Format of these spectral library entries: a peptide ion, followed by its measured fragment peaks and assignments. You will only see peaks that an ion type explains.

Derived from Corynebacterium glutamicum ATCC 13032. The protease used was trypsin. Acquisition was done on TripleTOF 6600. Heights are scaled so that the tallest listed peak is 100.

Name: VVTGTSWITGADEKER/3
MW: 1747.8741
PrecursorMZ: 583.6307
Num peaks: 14
171.151 61 a2
175.121 24 y1
199.143 9 b2
260.124 9 int TGT
287.131 8 y2-NH3
357.211 6 b4
544.276 9 y4-NH3
561.303 37 y4
659.302 5 y5-NH3
804.388 41 y7
888.416 6 y8-NH3
905.429 100 y8
1018.525 47 y9
1204.594 22 y10
Chance of being right: 0.99

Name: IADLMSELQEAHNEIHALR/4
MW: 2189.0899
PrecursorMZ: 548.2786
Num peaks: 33
101.073 7 Q immonium
102.055 11 E immonium
104.053 33 M immonium
110.073 61 H immonium
157.134 37 a2
175.119 42 y1
185.129 25 b2
189.087 18 int SE-CO
201.124 87 int DL-CO
209.105 32 int AH
217.083 39 int SE
229.117 20 int DL
242.152 17 int LQ
272.163 9 a3
288.206 14 y2
300.155 37 b3
359.242 24 y3
452.190 13 int EAHN
479.272 12 y4-NH3
494.237 10 int HNEI
496.297 53 y4
609.386 40 y5
738.425 32 y6
835.435 17 y7-NH3
852.465 100 y7
989.527 69 y8
1060.567 8 y9
1171.586 14 y10-H2O
1189.613 41 y10
1299.655 8 y11-H2O
1300.652 14 y11-NH3
1317.665 23 y11
1430.768 8 y12
Chance of being right: 0.99

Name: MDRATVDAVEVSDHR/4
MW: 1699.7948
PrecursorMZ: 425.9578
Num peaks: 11
104.053 17 M immonium
158.096 20 y1-NH3
175.122 66 y1
312.180 100 y2
514.248 24 y9(2+)
547.274 23 a5
557.239 14 b5-H2O
575.269 46 b5
613.302 58 y5
789.351 43 b7
860.407 17 b8
Chance of being right: 0.99

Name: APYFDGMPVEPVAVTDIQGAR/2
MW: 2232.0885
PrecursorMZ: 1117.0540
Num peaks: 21
120.081 7 F immonium
136.076 16 Y immonium
141.104 9 a2
175.116 13 y1
197.128 20 int PV
268.166 9 int PVA
303.180 9 y3
326.173 13 int PVE
332.162 13 b3
523.215 16 int PYFD
544.316 77 y5
633.264 11 b6-H2O
859.473 11 y8
930.502 9 y9
1029.553 8 y10
1126.623 44 y11
1255.656 16 y12
1354.731 13 y13
1451.784 100 y14
1621.842 5 y16-H2O
1639.840 14 y16
Chance of being right: 0.99